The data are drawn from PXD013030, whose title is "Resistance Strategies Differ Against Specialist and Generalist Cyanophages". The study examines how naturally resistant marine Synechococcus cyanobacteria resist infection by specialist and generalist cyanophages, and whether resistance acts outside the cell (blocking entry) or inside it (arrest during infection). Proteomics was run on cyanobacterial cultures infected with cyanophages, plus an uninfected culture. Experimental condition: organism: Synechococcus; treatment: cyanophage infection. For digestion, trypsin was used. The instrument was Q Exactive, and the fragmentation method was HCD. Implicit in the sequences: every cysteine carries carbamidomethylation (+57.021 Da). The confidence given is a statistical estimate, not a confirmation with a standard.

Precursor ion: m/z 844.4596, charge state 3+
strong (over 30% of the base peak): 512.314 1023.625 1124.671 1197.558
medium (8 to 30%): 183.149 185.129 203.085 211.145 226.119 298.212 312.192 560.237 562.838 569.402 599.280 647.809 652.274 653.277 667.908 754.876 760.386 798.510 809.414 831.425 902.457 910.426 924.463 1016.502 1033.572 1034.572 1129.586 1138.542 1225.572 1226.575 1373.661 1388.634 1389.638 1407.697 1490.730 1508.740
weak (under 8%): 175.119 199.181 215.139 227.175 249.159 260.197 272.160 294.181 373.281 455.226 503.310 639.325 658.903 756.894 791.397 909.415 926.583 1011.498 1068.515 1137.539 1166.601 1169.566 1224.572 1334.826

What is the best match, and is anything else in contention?
TGLVMHGLDSGEPITPQTQPVLLK
Estimated probability: 0.99
Lower-ranked matches: none found

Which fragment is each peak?
- 260.197: y2
- 373.281: y3
- 569.402: y5
- 798.510: y7
- 1023.625: y9
- 512.314: y9++
- 1124.671: y10
- 562.838: y10++
- 667.908: y12++
- 272.160: b3
- 639.325: b6
- 924.463: b9
- 1011.498: b10
- 1068.515: b11
- 1197.558: b12
- 599.280: b12++
- 647.809: b13++
- 1407.697: b14
- 1508.740: b15
- 754.876: b15++
- 503.310: y9-H2O++
- 658.903: y12-H2O++
- 1490.730: b15-H2O
- 1169.566: a12
- 183.149: internal PI-CO
- 199.181: internal LL-CO
- 211.145: internal PI
- 215.139: internal IT
- 226.119: internal PQ
- 227.175: internal LL
- 294.181: internal PIT-H2O
- 312.192: internal PIT
- 455.226: internal PQTQ

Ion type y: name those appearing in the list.
y2, y3, y5, y7, y9, y10 and y12.

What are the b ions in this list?
b3, b6, b9, b10, b11, b12, b13, b14 and b15.